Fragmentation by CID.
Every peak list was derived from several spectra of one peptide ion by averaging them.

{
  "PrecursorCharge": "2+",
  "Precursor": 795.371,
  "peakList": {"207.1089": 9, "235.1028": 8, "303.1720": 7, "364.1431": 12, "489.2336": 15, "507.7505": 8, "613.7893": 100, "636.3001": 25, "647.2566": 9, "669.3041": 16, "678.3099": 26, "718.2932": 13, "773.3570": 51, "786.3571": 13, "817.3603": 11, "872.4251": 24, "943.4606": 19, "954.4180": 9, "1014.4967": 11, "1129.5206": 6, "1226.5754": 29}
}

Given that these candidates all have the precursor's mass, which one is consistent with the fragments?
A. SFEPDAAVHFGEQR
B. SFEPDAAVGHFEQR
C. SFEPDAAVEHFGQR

It is A, SFEPDAAVHFGEQR. Matching b and y ions: 18 for A, 15 for B and 15 for C.

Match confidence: very strong
Identified fragments: 613.7893 -> y11(2+) | 773.3570 -> y6 | 1226.5754 -> y11 | 678.3099 -> y12(2+) | 636.3001 -> y5 | 872.4251 -> y7 | 943.4606 -> y8 | 669.3041 -> y12-18(2+) | 489.2336 -> y4 | 718.2932 -> b7 | 786.3571 -> parent-18(2+) | 364.1431 -> b3 | 1014.4967 -> y9 | 817.3603 -> b8 | 647.2566 -> b6 | 954.4180 -> b9 | 207.1089 -> a2 | 235.1028 -> b2 | 507.7505 -> y9(2+) | 303.1720 -> y2 | 1129.5206 -> y10